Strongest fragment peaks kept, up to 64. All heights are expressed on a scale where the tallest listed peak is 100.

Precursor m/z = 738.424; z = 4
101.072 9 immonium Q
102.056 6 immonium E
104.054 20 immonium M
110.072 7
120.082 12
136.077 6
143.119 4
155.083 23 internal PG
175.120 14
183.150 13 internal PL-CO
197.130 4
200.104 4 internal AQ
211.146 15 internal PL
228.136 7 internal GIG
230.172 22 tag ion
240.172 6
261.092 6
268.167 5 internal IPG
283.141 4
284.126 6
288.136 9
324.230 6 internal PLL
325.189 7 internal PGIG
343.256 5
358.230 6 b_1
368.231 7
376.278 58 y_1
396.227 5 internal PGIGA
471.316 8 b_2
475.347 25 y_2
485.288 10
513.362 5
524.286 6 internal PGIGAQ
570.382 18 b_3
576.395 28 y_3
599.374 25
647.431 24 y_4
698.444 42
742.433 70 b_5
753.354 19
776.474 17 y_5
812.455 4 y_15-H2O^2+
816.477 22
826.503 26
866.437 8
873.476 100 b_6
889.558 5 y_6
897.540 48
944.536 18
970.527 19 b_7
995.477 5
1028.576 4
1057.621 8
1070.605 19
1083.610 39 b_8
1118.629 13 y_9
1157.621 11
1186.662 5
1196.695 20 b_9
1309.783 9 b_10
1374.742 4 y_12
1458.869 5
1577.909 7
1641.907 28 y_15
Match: (+229.16)-QIVGDMPLLIPGIGAQGGDIEATVK(+229.16)
ID confidence: high, 99%
PTMs: a TMT 6/10/11-plex tag on the N-terminus and a TMT 6/10/11-plex tag on K25 | Calculated monoisotopic mass: 2949.6615 Da | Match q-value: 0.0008 | Protein: Orotidine 5'-phosphate decarboxylase (pyrF, Q0K6Y9) | Species: Cupriavidus necator | Observed mass: 2949.667 Da | Stretches of unproven order: G4-D5, P11-I13, G14-Q16, G17-D19

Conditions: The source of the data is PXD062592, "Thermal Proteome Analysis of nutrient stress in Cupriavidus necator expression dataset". Species of origin: Cupriavidus necator H16. Recorded for this sample: strain: H16; material: cells. Digested with trypsin. Which instrument? Q Exactive. Fragment peaks have been charge-reduced to 1+ wherever their charge could be determined.